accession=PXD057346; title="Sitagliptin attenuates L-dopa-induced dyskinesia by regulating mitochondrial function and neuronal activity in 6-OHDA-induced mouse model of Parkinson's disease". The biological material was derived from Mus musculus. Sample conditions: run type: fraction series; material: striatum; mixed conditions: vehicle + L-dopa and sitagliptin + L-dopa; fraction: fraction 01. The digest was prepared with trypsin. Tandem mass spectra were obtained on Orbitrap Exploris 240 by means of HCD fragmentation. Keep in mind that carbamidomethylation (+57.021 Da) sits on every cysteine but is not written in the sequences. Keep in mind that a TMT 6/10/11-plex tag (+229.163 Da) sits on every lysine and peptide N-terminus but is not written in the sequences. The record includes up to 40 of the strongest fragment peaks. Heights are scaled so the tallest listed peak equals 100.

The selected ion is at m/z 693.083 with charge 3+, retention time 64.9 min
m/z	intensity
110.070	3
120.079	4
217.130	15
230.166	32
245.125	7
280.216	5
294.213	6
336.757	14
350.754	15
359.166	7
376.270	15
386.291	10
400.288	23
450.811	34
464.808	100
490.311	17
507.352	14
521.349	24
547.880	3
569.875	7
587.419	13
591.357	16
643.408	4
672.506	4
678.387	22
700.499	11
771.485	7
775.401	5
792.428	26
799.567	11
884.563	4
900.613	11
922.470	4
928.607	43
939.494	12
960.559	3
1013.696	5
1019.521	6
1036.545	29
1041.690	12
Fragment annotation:
y1+	376.270
y2+	490.311
y3+	591.357
y4+	678.387
y5+	792.428
y6+	939.494
y7+	1036.545
b1+	587.419
b1++	294.213
b2+	700.499
b2++	350.754
b3+	799.567
b3++	400.288
b4+	928.607
b4++	464.808
b5+	1041.690
b5++	521.349
b6++	569.875
b7++	643.408
y5-NH3+	775.401
y6-NH3+	922.470
y7-NH3+	1019.521
a2+	672.506
a4+	900.613
a5+	1013.696
internal-PF-CO	217.130
internal-PF	245.125
internal-PFN	359.166
immonium F	120.079
whole tag	230.166
Best match: KIVEIPFNSTNK
Conf.: 99%
PTMs: only the fixed ones; Theoretical neutral mass: 2076.2552 Da; Cleavages seen: 11 of 11; Protein match: Sodium/potassium-transporting ATPase subunit alpha-1 (Atp1a1, Q8VDN2); Observed mass: 2076.227 Da; Order not shown by the fragments: none